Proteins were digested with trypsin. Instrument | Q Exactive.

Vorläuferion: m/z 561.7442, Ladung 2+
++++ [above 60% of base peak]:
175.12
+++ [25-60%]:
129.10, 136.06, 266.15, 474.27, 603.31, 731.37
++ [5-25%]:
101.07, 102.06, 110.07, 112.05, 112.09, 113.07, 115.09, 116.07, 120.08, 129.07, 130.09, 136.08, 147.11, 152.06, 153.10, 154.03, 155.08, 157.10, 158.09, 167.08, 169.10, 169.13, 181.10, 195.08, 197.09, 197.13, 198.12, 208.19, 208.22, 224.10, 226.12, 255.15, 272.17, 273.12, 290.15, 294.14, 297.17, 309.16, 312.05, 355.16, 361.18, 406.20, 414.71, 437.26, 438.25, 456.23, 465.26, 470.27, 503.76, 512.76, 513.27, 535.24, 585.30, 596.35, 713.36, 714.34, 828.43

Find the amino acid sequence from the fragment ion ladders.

For precursor m/z 561.7442 and charge 2+: neutral mass 1121.474 Da.

y series, C-terminal end first, starting from the mass of water plus a proton (19.018):
y1 175.12: +156.10 = R
y2 290.15: +115.03 = D
y3 361.18: +71.03 = A
y4 474.27: +113.09 = L/I
y5 603.31: +129.04 = E
y6 731.37: +128.06 = Q
y7 828.43: +97.06 = P
Subtract the last y ion from the whole peptide (MH+): 294.05 = perhaps M(+15.99) + M(+15.99)

Together the steps give {294.05}PQELADR, with each open stretch written as its mass. L = Leu or Ile.

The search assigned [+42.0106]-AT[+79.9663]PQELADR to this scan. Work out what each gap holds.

Gap 294.05 -> [+42.0106]-AT[+79.9663] (294.062)
Peptide mass: 1121.475 Da (calculated).

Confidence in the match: 99%
Fragment matches:
mz,ion
175.12,y1
603.31,y5
731.37,y6
474.27,y4
828.43,y7
714.34,y6-NH3
197.09,b2-H3PO4
294.14,b3-H3PO4
361.18,y3
158.09,y1-NH3
112.09,Imm-R-NH3
414.71,y7 2+
102.06,Imm-E
101.07,Imm-Q
512.76,p-H3PO4 2+
290.15,y2
456.23,y8-H3PO4 2+
585.30,y5-H2O
355.16,PQE internal
406.20,y7-NH3 2+
713.36,y6-H2O
273.12,y2-NH3